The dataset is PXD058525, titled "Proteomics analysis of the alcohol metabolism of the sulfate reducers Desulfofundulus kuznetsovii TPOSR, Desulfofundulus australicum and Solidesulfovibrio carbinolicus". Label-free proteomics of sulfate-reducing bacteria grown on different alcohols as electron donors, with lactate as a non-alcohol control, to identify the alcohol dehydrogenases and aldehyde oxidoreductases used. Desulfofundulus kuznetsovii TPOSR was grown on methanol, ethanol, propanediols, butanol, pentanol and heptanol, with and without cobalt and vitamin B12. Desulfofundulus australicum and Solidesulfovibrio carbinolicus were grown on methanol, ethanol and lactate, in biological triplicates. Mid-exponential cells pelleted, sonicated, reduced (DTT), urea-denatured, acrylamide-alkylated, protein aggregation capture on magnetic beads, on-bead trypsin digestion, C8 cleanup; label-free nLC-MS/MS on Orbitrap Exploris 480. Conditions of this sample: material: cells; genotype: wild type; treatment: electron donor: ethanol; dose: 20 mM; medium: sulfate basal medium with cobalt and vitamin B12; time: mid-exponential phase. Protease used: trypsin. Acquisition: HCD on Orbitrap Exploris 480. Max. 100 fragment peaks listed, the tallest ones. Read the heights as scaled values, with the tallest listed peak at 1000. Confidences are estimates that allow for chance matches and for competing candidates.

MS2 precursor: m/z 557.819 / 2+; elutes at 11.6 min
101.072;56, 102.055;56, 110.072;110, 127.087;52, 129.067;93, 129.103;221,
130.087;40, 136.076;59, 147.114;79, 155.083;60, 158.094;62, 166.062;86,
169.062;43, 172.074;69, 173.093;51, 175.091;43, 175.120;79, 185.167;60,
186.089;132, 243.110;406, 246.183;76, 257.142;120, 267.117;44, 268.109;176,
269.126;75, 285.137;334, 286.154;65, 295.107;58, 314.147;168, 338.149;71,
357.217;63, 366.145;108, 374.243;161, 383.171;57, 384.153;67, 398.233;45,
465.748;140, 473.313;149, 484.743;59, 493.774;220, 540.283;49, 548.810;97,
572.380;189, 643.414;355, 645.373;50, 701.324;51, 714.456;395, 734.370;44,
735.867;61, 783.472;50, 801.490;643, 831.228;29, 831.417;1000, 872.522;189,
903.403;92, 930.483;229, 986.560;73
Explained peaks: y_1 at 147.11 | y_2 at 246.18 | y_3 at 374.24 | y_4 at 473.31 | y_5 at 572.38 | y_6 at 643.41 | y_7 at 714.46 | y_8 at 801.49 | y_9 at 872.52 | y_10 at 986.56 | b_2 at 129.07 | b_3 at 243.11 | b_4 at 314.15 | y_1-H2O at 129.10 | y_1-NH3 at 130.09 | y_3-NH3 at 357.22 | y_8-H2O at 783.47 | b_5-H2O at 383.17 | b_5-NH3 at 384.15 | a_2 at 101.07 | a_4 at 286.15 | precursor-H2O++ at 548.81 | int(NA-CO) at 158.09 | int(GN) at 172.07 | int(NA) at 186.09
Match: AGNASAAVVQVK
Posterior probability: 0.99
Modifications: none | Molecular formula: C47H83N15O16 | Matched intensity: 51% | Backbone bonds with an ion: 10 of 11 | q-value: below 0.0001 | Neutral mass: 1113.623 Da | Order not fixed by the main ion series: A1-G2